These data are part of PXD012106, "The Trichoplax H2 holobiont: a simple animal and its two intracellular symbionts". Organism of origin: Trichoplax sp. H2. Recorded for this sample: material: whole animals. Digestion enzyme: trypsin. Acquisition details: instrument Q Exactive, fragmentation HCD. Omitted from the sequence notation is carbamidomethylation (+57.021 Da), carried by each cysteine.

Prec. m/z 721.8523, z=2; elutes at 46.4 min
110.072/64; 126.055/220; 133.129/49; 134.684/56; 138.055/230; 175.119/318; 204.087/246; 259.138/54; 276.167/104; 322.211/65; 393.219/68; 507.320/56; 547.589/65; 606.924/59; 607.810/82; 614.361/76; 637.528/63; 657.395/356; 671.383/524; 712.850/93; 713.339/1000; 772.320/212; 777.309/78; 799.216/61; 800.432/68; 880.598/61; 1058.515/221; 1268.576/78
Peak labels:
175.119 y1
276.167 y2
614.361 y5
671.383 y6
800.432 y7
1058.515 y9
607.810 y10²⁺
772.320 b6
1268.576 b11
259.138 y2-NH3
712.850 parent-H2O²⁺
713.339 parent-NH3²⁺
Possible sequences:
1. NNREEEGPLQTR, probability 99%
Theoretical neutral mass: 1441.6910 Da | Precursor mass error: -0.6 ppm | Backbone bonds with an ion: 7 of 11 | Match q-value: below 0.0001 | Precursor neutral mass: 1441.690 Da